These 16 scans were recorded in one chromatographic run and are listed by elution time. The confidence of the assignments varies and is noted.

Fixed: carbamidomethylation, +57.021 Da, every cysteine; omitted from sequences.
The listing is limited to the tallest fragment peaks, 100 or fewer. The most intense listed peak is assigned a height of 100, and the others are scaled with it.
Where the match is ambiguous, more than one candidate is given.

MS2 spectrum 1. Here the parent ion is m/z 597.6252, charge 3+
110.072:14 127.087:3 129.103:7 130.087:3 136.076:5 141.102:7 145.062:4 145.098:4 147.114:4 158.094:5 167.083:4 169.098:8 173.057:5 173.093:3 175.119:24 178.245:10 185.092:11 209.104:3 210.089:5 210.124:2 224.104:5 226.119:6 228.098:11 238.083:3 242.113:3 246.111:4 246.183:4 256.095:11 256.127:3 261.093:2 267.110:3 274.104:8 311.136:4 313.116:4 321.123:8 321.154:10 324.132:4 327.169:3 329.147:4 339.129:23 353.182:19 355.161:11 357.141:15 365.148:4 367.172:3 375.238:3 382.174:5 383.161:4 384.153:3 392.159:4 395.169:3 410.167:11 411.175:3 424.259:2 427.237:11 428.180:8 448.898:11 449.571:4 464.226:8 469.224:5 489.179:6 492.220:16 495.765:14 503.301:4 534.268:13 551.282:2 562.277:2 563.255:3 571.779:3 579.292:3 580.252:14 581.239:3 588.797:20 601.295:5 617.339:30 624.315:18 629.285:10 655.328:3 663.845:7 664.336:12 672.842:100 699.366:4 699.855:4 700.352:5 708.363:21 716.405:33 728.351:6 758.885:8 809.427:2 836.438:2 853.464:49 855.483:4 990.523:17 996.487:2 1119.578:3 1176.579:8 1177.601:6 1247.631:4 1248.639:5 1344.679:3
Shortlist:
* N[Deamidated]GTTAPAGEHHVNQTVR at M+1	0.90
Bonds covered: 14 of 16
Residues the ladder does not order: N1-G2, T15-V16
Fragment ions:
- 175.119: y1
- 375.238: y3
- 503.301: y4
- 617.339: y5
- 716.405: y6
- 853.464: y7
- 427.237: y7²⁺
- 990.523: y8
- 495.765: y8²⁺
- 1119.578: y9
- 1176.579: y10
- 588.797: y10²⁺
- 1247.631: y11
- 624.315: y11²⁺
- 1344.679: y12
- 672.842: y12²⁺
- 708.363: y13²⁺
- 758.885: y14²⁺
- 173.057: b2
- 274.104: b3
- 158.094: y1-NH3
- 836.438: y7-NH3
- 551.282: y9-H2O²⁺
- 663.845: y12-H2O²⁺
- 664.336: y12-NH3²⁺
- 699.855: y13-NH3²⁺
- 256.095: b3-H2O
- 357.141: b4-H2O
- 428.180: b5-H2O
- 145.062: a2
- 246.111: a3
- 141.102: int(AP-CO)
- 145.098: int(TA-CO)
- 169.098: int(AP)
- 173.093: int(TA)
- 226.119: int(PAG)
- 267.110: int(EH)
- 324.132: int(GEH)
- 355.161: int(PAGE)
- 395.169: int(AGEH)
- 492.220: int(PAGEH)
- 110.072: H immonium
- 700.352: y13-NH3²⁺+i
- 1248.639: y11+i

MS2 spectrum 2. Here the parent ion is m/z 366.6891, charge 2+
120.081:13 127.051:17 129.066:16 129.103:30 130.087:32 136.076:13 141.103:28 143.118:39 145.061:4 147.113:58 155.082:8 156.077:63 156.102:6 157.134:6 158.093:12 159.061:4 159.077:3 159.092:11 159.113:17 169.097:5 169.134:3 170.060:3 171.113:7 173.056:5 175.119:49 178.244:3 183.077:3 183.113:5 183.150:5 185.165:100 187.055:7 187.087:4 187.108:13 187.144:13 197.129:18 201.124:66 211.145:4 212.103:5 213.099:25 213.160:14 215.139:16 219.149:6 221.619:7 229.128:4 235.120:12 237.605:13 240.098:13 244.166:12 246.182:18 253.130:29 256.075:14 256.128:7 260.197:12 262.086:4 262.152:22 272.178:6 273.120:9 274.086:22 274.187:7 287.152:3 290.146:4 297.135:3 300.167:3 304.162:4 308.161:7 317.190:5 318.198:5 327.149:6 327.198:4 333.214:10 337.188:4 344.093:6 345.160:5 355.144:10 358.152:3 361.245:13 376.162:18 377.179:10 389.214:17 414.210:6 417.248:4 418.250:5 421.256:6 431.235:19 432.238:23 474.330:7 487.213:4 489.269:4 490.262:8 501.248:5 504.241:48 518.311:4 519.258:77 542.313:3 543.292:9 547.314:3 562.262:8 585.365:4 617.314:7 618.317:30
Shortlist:
* AVSVYGH	0.35
Fragment ions:
- 156.077: y1
- 213.099: y2
- 376.162: y3
- 562.262: y5
- 171.113: b2
- 358.152: y3-H2O
- 143.118: a2
- 136.076: Y immonium

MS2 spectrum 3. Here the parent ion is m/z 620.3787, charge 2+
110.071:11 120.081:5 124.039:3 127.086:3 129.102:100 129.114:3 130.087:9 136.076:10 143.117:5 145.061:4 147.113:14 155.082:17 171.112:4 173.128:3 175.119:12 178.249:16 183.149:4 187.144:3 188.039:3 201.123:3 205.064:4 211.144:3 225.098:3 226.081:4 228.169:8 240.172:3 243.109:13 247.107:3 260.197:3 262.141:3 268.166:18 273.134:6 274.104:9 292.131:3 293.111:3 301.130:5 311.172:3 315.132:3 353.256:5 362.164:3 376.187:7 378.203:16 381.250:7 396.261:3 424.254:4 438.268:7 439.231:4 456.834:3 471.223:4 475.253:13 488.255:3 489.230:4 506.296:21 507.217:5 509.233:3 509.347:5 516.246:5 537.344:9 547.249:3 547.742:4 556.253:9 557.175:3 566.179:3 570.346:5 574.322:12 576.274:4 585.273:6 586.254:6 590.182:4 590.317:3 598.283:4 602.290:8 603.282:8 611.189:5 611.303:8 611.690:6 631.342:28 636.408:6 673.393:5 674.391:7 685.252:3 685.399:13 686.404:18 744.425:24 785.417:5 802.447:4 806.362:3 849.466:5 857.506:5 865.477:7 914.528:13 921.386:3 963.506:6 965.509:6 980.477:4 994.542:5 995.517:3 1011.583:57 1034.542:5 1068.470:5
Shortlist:
* VKPGIIGVVNDK at M+1	0.99
Bonds covered: 11 of 11
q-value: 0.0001
Residues the ladder does not order: none
Fragment ions:
- 147.113: y1
- 262.141: y2
- 376.187: y3
- 475.253: y4
- 574.322: y5
- 631.342: y6
- 744.425: y7
- 857.506: y8
- 914.528: y9
- 1011.583: y10
- 506.296: y10²⁺
- 570.346: y11²⁺
- 228.169: b2
- 129.102: y1-H2O
- 130.087: y1-NH3
- 211.144: b2-NH3
- 268.166: int(PGI)
- 381.250: int(PGII)
- 396.261: int(KPGI)
- 537.344: int(PGIIGV)

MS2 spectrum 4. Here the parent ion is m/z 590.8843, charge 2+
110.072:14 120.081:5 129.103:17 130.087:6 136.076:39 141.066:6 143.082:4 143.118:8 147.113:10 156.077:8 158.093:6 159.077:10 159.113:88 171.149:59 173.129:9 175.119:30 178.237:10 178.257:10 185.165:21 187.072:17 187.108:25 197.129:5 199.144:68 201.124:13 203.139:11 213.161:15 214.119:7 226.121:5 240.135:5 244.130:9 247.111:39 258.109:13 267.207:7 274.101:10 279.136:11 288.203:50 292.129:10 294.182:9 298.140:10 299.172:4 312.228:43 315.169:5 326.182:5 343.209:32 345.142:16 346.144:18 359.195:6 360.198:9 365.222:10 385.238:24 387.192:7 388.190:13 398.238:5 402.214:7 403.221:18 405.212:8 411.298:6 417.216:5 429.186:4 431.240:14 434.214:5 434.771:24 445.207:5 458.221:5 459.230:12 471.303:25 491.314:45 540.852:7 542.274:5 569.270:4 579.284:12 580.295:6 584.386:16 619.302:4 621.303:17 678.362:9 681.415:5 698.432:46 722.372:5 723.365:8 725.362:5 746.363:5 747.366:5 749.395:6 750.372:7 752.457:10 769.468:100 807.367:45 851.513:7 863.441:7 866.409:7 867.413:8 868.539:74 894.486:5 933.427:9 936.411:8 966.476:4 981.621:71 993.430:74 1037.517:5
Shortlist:
* VVIVANLKPAR at M+1	0.99
Bonds covered: 9 of 10
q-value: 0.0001
Source protein: Methionine--tRNA ligase (metG, Q2RMF2)
Location: 606-616
Species: Moorella thermoacetica
Residues the ladder does not order: P9-A10
Fragment ions:
- 175.119: y1
- 343.209: y3
- 471.303: y4
- 584.386: y5
- 698.432: y6
- 769.468: y7
- 385.238: y7²⁺
- 868.539: y8
- 434.771: y8²⁺
- 981.621: y9
- 491.314: y9²⁺
- 540.852: y10²⁺
- 199.144: b2
- 312.228: b3
- 411.298: b4
- 158.093: y1-NH3
- 326.182: y3-NH3
- 851.513: y8-NH3
- 171.149: a2
- 185.165: int(VI-CO)
- 213.161: int(VI)
- 299.172: int(ANL)
- 398.238: int(IVAN)

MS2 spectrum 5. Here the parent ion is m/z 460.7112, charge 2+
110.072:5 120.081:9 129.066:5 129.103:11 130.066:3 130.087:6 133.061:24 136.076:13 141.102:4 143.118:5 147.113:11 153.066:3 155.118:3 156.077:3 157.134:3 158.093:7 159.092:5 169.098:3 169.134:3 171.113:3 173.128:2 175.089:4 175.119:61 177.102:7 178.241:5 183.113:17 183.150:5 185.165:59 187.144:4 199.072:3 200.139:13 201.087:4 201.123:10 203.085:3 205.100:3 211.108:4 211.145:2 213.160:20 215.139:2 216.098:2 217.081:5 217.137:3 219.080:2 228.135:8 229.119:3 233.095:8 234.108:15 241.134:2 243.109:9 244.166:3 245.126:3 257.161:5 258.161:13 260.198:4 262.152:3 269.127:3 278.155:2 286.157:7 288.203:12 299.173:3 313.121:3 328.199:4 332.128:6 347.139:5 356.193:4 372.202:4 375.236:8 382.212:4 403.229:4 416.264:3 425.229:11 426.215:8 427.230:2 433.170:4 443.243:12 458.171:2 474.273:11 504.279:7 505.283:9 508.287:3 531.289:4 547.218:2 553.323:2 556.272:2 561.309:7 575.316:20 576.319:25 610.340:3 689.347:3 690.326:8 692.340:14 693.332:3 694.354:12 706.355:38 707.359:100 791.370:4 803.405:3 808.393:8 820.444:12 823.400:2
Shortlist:
* GANLAEMTN	0.90
Bonds covered: 7 of 8
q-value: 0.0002
Residues the ladder does not order: G1-A2
Fragment ions:
- 133.061: y1
- 234.108: y2
- 129.066: b2
- 243.109: b3
- 356.193: b4
- 427.230: b5
- 556.272: b6
- 216.098: y2-H2O
- 217.081: y2-NH3
- 347.139: y3-H2O
- 547.218: y5-H2O
- 328.199: a4

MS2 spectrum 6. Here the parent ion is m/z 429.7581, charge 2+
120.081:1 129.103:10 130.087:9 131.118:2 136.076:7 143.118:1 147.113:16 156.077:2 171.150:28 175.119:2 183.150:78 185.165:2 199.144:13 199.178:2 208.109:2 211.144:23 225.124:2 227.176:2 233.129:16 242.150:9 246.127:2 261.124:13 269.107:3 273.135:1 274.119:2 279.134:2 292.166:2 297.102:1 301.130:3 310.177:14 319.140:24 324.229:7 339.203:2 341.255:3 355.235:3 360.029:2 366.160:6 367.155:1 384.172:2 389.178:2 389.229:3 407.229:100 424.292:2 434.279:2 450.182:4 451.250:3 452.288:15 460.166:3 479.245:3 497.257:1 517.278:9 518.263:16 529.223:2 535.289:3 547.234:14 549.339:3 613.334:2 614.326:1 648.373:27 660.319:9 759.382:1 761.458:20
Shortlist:
* PILQPYK	0.99
Bonds covered: 6 of 6
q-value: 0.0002
Residues the ladder does not order: none
Fragment ions:
- 147.113: y1
- 310.177: y2
- 407.229: y3
- 535.289: y4
- 648.373: y5
- 761.458: y6
- 211.144: b2
- 324.229: b3
- 452.288: b4
- 549.339: b5
- 129.103: y1-H2O
- 130.087: y1-NH3
- 292.166: y2-H2O
- 517.278: y4-H2O
- 518.263: y4-NH3
- 434.279: b4-H2O
- 183.150: a2
- 424.292: a4
- 227.176: int(IL)
- 233.129: int(PY-CO)
- 242.150: int(LQ)
- 261.124: int(PY)
- 339.203: int(LQP)
- 355.235: int(ILQ)
- 136.076: Y immonium

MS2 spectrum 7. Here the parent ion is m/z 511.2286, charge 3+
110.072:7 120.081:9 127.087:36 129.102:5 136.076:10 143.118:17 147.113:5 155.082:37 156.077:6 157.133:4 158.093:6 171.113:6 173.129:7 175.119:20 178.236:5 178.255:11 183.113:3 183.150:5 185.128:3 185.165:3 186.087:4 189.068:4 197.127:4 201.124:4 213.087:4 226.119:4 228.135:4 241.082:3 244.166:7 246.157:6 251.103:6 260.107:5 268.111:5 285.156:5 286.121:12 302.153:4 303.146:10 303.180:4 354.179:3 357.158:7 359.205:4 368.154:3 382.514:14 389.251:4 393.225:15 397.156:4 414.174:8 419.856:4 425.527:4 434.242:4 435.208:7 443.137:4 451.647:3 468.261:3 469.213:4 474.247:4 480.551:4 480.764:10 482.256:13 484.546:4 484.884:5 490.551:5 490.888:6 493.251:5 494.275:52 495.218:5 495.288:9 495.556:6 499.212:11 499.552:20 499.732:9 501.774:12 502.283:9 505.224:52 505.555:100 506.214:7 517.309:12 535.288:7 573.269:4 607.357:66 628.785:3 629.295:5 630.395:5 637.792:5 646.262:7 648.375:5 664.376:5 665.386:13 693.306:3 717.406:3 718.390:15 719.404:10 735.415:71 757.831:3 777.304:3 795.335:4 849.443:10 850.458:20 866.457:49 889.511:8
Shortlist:
* QEEFESNLQTLR with a calcium ion in place of two protons (+37.947 Da); the site is not settled	0.55
Fragment ions:
- 175.119: y1
- 389.251: y3
- 517.309: y4
- 630.395: y5
- 499.732: y8²⁺
- 573.269: y9²⁺
- 382.514: y9³⁺
- 637.792: y10²⁺
- 425.527: y10³⁺
- 158.093: y1-NH3
- 628.785: y10-H2O²⁺
- 693.306: y11-H2O²⁺
- 241.082: b2-NH3
- 505.224: prec-H2O³⁺
- 505.555: prec-NH3³⁺
- 120.081: F immonium

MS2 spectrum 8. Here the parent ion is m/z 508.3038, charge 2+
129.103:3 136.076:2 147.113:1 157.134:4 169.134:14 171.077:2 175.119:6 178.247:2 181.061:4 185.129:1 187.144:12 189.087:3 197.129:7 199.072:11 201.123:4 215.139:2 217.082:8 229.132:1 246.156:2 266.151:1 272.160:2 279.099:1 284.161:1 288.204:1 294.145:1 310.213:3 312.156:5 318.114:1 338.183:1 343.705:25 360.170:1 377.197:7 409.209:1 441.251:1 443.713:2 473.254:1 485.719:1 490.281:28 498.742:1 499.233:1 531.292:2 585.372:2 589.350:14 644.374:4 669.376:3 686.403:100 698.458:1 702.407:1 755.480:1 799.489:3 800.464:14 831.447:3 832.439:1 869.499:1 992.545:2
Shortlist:
* TLGVLNEIR at M+1	0.99
Bonds covered: 6 of 8
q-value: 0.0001
Residues the ladder does not order: T1-L2, N6-E7
Fragment ions:
- 175.119: y1
- 288.204: y2
- 531.292: y4
- 266.151: y4²⁺
- 644.374: y5
- 800.464: y7
- 215.139: b2
- 272.160: b3
- 197.129: b2-H2O
- 187.144: a2

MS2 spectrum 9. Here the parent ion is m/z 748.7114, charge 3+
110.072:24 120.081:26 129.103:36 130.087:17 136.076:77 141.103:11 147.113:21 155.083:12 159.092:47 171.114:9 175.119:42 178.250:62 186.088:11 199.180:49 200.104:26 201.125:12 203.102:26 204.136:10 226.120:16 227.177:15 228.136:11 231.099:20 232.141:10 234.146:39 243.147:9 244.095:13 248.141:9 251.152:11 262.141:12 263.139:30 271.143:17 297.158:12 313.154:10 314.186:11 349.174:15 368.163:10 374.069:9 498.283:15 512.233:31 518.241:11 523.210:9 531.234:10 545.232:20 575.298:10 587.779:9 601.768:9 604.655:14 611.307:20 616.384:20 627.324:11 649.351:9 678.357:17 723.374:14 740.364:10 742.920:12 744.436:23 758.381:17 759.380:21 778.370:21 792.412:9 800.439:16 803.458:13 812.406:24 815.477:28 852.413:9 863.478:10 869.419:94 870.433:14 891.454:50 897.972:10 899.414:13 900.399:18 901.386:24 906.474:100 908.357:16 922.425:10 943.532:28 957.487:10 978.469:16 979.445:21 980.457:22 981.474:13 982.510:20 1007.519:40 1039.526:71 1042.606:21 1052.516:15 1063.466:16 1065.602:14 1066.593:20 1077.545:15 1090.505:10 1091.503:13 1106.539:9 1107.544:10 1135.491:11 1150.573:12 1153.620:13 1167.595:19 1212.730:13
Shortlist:
* APHITEELWQGLGGQESVHR	0.99
Bonds covered: 10 of 19
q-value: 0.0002
Residues the ladder does not order: A1-E7, G14-Q15, S17-H19
Fragment ions:
- 175.119: y1
- 498.283: y4
- 627.324: y5
- 812.406: y7
- 869.419: y8
- 982.510: y9
- 1039.526: y10
- 1167.595: y11
- 778.370: b7
- 891.454: b8
- 1077.545: b9
- 852.413: y8-NH3
- 1150.573: y11-NH3
- 575.298: y11-H2O²⁺
- 141.103: a2
- 228.136: int(GLG)
- 110.072: H immonium
- 159.092: W immonium

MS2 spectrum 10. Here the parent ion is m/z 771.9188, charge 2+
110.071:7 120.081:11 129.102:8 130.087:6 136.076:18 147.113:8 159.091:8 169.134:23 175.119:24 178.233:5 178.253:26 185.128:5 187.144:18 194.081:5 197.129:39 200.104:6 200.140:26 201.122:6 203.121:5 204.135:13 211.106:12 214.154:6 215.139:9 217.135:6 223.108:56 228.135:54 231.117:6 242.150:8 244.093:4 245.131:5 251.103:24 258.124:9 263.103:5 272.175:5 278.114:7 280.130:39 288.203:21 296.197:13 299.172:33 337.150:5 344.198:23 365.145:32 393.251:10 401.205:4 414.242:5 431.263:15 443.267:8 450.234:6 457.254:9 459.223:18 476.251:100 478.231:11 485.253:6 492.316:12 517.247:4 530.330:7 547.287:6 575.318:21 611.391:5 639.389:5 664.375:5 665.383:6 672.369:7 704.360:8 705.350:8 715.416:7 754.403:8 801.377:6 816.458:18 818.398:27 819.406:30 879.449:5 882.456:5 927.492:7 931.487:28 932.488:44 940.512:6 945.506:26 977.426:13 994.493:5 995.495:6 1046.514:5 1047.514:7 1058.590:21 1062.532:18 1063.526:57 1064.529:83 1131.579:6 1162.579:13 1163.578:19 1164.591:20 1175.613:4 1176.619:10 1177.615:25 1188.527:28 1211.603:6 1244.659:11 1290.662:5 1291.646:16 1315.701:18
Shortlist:
* VQAWLETGQVNIGK	0.99
Bonds covered: 10 of 13
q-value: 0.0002
Source protein: AAA+ ATPase domain-containing protein (Moth_0638, Q2RKS3)
Location: 597-610
Species: Moorella thermoacetica
Residues the ladder does not order: V1-Q2, G8-Q9, N11-I12
Fragment ions:
- 147.113: y1
- 204.135: y2
- 431.263: y4
- 530.330: y5
- 715.416: y7
- 816.458: y8
- 945.506: y9
- 1058.590: y10
- 1244.659: y11
- 1315.701: y12
- 228.135: b2
- 299.172: b3
- 485.253: b4
- 129.102: y1-H2O
- 130.087: y1-NH3
- 414.242: y4-NH3
- 927.492: y9-H2O
- 211.106: b2-NH3
- 995.495: b9-H2O
- 200.140: a2
- 457.254: a4
- 159.091: W immonium

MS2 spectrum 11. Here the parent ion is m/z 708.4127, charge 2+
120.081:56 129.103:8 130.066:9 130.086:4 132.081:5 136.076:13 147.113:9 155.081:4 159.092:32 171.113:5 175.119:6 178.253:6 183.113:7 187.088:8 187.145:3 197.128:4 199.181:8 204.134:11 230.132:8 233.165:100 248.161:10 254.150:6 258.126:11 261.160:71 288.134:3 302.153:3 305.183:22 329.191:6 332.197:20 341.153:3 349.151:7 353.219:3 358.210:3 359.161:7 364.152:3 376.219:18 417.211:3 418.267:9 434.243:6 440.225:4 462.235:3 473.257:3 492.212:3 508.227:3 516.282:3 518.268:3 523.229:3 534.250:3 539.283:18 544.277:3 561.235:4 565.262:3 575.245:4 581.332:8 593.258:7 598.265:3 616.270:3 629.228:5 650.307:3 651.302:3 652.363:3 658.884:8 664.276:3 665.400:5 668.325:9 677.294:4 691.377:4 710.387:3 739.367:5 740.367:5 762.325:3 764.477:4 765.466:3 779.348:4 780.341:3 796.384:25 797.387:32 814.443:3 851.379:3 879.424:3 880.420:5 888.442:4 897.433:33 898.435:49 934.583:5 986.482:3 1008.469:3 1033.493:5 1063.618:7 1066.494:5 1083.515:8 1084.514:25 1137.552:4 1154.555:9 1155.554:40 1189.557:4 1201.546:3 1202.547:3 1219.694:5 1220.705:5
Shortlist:
* VPGVEK[Acetyl]VTIIYR	0.40
Fragment ions:
- 175.119: y1
- 665.400: y5
- 764.477: y6
- 934.583: y7
- 1063.618: y8
- 1219.694: y10
- 658.884: y11²⁺
- 197.128: b2
- 254.150: b3
- 353.219: b4
- 652.363: b6
- 376.219: b7²⁺
- 434.243: y3-NH3
- 136.076: Y immonium
- 1220.705: y10+i

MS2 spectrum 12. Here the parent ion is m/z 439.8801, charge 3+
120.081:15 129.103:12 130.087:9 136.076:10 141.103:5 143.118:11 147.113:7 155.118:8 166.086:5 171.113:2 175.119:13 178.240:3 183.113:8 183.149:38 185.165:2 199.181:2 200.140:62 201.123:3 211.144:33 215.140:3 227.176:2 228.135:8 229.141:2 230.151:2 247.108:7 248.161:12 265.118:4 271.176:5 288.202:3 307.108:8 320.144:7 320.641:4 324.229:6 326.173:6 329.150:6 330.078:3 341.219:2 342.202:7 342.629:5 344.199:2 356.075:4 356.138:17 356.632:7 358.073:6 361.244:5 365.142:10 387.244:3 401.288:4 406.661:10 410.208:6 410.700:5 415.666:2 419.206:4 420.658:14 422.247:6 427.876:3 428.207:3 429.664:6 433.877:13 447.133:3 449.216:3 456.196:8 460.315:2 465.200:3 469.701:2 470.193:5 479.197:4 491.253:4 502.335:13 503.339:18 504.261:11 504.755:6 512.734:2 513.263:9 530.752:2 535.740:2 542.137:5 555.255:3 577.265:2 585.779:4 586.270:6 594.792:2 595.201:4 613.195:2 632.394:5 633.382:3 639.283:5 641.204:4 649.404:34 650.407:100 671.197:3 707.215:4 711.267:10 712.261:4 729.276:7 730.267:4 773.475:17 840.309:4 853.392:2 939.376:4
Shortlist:
* EYGLIDEVITK, carrying a calcium ion in place of two protons (+37.947 Da) at an undetermined site	0.75
Fragment ions:
- 147.113: y1
- 248.161: y2
- 361.244: y3
- 460.315: y4
- 428.207: y7²⁺
- 513.263: y9²⁺
- 594.792: y10²⁺
- 729.276: b6
- 129.103: y1-H2O
- 130.087: y1-NH3
- 230.151: y2-H2O
- 419.206: y7-H2O²⁺
- 504.261: y9-H2O²⁺
- 504.755: y9-NH3²⁺
- 711.267: b6-H2O
- 840.309: b7-H2O
- 939.376: b8-H2O
- 265.118: a2
- 433.877: prec-H2O³⁺
- 136.076: Y immonium

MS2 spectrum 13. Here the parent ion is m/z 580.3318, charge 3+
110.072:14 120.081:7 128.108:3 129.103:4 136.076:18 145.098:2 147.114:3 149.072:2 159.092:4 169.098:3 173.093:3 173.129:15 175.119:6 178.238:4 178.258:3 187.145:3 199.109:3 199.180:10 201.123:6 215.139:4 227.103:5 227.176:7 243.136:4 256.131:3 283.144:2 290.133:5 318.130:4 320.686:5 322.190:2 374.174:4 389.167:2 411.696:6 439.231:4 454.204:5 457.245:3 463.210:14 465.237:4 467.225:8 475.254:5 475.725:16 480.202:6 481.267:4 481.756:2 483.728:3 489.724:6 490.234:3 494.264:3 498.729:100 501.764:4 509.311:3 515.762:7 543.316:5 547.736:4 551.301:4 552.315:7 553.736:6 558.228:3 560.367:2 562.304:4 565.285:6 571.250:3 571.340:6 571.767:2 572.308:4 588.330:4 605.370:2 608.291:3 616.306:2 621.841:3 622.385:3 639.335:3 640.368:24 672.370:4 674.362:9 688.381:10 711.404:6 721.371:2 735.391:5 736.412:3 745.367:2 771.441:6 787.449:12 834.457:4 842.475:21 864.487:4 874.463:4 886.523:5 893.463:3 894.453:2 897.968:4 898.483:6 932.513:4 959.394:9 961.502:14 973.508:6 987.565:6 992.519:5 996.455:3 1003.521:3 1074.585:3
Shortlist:
* LLNPALLEYAPPEAVK at M+1	0.90
Bonds covered: 9 of 15
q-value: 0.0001
Source protein: uroporphyrinogen-III C-methyltransferase (Moth_1248, Q2RJ27)
Location: 40-55
Species: Moorella thermoacetica
Residues the ladder does not order: N3-A5, P12-V15
Fragment ions:
- 147.114: y1
- 543.316: y5
- 640.368: y6
- 320.686: y6²⁺
- 711.404: y7
- 874.463: y8
- 1003.521: y9
- 227.176: b2
- 509.311: b5
- 622.385: b6
- 129.103: y1-H2O
- 605.370: b6-NH3
- 199.180: a2
- 136.076: Y immonium

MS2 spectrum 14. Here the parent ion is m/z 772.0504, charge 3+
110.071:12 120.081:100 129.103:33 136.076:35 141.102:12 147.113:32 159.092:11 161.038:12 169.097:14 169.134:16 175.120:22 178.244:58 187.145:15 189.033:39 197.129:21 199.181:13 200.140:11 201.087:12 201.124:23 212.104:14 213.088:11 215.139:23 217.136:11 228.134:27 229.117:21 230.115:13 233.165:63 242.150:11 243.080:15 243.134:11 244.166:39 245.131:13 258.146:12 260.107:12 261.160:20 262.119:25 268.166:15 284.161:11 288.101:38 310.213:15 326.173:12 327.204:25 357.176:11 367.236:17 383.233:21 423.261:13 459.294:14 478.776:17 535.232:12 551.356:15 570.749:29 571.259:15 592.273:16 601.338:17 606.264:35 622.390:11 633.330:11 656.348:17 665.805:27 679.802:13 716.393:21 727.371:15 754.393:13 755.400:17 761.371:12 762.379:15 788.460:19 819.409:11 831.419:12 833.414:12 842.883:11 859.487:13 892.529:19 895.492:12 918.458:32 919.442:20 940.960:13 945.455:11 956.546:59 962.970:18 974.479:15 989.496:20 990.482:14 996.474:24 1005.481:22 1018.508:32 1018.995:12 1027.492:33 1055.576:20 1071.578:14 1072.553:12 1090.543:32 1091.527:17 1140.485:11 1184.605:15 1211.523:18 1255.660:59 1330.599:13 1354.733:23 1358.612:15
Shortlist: not identified

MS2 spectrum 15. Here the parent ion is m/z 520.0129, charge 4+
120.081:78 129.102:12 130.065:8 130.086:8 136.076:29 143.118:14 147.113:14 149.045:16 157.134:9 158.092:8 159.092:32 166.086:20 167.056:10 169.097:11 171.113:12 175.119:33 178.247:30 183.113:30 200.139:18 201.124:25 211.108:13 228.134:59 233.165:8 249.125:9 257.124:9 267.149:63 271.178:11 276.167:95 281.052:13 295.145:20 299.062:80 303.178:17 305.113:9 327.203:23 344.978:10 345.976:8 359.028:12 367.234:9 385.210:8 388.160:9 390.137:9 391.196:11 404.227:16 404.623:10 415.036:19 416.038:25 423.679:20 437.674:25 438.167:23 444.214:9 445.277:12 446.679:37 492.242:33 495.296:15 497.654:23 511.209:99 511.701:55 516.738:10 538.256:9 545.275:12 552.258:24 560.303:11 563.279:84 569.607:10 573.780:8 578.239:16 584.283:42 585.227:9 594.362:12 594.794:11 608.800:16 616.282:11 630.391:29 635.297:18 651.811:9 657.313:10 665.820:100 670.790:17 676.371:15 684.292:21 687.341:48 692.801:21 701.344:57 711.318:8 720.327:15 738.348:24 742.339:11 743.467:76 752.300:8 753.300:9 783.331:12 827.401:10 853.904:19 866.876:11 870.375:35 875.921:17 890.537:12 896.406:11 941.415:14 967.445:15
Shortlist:
* VQVPAVVDADALNALATDTR plus a calcium ion in place of two protons (+37.947 Da), site not determined	0.90
Fragment ions:
- 175.119: y1
- 276.167: y2
- 391.196: y3
- 492.242: y4
- 563.279: y5
- 676.371: y6
- 635.297: y12²⁺
- 692.801: y13²⁺
- 742.339: y14²⁺
- 827.401: y16²⁺
- 875.921: y17²⁺
- 228.134: b2
- 327.203: b3
- 495.296: b5
- 594.362: b6
- 158.092: y1-NH3
- 545.275: y5-H2O
- 684.292: y13-NH3²⁺
- 211.108: b2-NH3
- 200.139: a2
- 367.234: int(VPAV)
- 385.210: int(AVVD)

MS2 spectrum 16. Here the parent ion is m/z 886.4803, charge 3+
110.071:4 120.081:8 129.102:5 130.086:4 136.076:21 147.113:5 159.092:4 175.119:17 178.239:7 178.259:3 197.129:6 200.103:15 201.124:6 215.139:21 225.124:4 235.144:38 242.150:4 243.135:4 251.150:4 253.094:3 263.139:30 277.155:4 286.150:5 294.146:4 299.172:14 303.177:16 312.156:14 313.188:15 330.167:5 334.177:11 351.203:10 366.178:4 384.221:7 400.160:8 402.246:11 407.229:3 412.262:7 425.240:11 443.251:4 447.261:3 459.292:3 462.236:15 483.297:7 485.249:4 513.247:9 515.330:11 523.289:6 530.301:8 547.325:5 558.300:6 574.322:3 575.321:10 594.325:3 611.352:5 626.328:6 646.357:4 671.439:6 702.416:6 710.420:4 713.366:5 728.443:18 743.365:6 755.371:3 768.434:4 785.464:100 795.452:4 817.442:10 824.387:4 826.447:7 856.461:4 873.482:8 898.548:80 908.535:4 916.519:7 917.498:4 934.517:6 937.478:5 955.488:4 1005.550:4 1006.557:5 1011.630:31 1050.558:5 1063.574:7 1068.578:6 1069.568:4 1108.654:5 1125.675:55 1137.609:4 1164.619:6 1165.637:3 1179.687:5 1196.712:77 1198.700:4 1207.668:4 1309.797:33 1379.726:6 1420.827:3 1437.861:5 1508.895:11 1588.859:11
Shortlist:
* EISLIFDHLPVDITFVDKDNVVK at M+1	0.99
Bonds covered: 15 of 22
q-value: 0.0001
Residues the ladder does not order: E1-I2, I5-H8, V11-D12, N20-V22
Fragment ions:
- 147.113: y1
- 459.292: y4
- 574.322: y5
- 702.416: y6
- 817.442: y7
- 916.519: y8
- 1063.574: y9
- 1164.619: y10
- 1588.859: y14
- 1207.668: y21²⁺
- 243.135: b2
- 330.167: b3
- 443.251: b4
- 955.488: b8
- 1068.578: b9
- 1165.637: b10
- 1379.726: b12
- 129.102: y1-H2O
- 130.086: y1-NH3
- 523.289: y9-H2O²⁺
- 225.124: b2-H2O
- 312.156: b3-H2O
- 425.240: b4-H2O
- 937.478: b8-H2O
- 1050.558: b9-H2O
- 215.139: a2
- 110.071: H immonium
- 120.081: F immonium
- 575.321: y5+i

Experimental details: The analysed material came from Moorella thermoacetica ATCC 39073. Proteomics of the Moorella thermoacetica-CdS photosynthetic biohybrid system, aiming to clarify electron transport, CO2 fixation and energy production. Sample details: strain: ATCC 39073. The proteins underwent trypsin digestion. Precursors were fragmented using HCD; instrument: Orbitrap Fusion Lumos.